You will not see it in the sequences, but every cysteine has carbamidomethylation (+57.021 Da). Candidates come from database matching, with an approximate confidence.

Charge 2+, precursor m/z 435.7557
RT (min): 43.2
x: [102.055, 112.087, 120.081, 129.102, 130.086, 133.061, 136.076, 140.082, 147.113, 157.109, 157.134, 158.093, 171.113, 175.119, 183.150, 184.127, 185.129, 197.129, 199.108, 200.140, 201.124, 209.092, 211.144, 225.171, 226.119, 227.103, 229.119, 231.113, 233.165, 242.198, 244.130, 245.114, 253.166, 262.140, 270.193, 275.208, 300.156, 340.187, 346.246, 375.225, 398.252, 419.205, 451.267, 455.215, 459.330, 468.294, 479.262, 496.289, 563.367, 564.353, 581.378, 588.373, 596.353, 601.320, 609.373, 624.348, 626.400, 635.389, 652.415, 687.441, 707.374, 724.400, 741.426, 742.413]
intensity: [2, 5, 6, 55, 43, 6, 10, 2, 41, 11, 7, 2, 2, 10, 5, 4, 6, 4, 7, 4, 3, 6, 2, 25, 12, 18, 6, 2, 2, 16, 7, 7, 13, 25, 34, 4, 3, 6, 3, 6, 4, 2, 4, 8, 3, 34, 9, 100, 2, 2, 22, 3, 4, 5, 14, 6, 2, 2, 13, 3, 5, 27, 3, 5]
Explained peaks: 147.113 y1 +K, 262.140 y2 +D, 375.225 y3 +L, 601.320 y5 +PE, 270.193 b2 +RI, 496.289 b4 +PE, 609.373 b5 +L, 724.400 b6 +D, 129.102 y1-H2O, 130.086 y1-NH3, 244.130 y2-H2O, 245.114 y2-NH3, 253.166 b2-NH3, 479.262 b4-NH3, 707.374 b6-NH3, 242.198 a2, 468.294 a4, 581.378 a5, 183.150 int. IP-CO, 199.108 int. PE-CO, 201.124 int. LD-CO, 209.092 int. PE-H2O, 211.144 int. IP, 227.103 int. PE, 229.119 int. LD, 340.187 int. IPE, 455.215 int. PELD, 102.055 E immonium, 112.087 R-NH3 immonium
Best match: RIPELDK
Reliability: almost certain, 98%
Formula: C38H67N11O12; Theoretical neutral mass: 869.4971 Da; Intensity explained: 74%; Bond coverage: 4 of 6; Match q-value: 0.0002; Protein: ABC transporter, substrate-binding protein, family 5 (dppA, D5RB36); Residues: 243-249; Taxon: Fusobacterium nucleatum; Observed mass: 869.497 Da

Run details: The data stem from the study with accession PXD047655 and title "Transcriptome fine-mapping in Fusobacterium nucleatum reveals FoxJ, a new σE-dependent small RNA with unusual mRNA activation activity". In terms of species, the sample is from Fusobacterium nucleatum subsp. nucleatum ATCC 23726. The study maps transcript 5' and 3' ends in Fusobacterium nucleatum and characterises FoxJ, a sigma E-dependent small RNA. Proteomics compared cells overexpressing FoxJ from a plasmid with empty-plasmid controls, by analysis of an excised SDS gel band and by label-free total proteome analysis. Sample details: strain: ATCC 23726; material: cells; genome: NZ_CP028109.1. Proteolysis: trypsin. Fragmentation was carried out by HCD, with Orbitrap Fusion as the instrument.